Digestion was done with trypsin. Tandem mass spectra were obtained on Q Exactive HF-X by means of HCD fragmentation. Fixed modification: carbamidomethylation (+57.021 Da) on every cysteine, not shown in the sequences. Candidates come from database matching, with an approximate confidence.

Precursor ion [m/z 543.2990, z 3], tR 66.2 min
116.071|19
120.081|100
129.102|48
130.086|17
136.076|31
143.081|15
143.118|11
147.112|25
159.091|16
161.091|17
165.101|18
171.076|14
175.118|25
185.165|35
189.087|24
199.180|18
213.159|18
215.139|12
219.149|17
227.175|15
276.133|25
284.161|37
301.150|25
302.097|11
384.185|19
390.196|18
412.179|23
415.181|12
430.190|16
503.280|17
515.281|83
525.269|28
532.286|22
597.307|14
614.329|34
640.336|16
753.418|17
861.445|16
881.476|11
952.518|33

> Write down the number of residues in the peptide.
The peptide is 15 residues long.

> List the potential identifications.
STLVFQAQLHIGGEK
Reliability: 99%

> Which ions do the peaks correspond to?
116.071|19 ?
120.081|100 immonium F
129.102|48 y1-18
130.086|17 y1-17
136.076|31 ?
143.081|15 ?
143.118|11 ?
147.112|25 y1
159.091|16 ?
161.091|17 a2
165.101|18 ?
171.076|14 b2-18
175.118|25 ?
185.165|35 int. LV-28
189.087|24 b2
199.180|18 ?
213.159|18 int. LV
215.139|12 int. TL
219.149|17 ?
227.175|15 ?
276.133|25 int. FQ
284.161|37 b3-18
301.150|25 ?
302.097|11 ?
384.185|19 ?
390.196|18 y4
412.179|23 ?
415.181|12 ?
430.190|16 ?
503.280|17 y5
515.281|83 ?
525.269|28 ?
532.286|22 ?
597.307|14 ?
614.329|34 y11^2+
640.336|16 y6
753.418|17 y7
861.445|16 ?
881.476|11 y8
952.518|33 y9

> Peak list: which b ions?
b2.

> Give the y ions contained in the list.
y1, y4, y5, y6, y7, y8, y9 and y11.

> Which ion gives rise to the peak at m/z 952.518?
The signal at m/z 952.518 is annotated y9: the last 9 residues (AQLHIGGEK), charge 1+.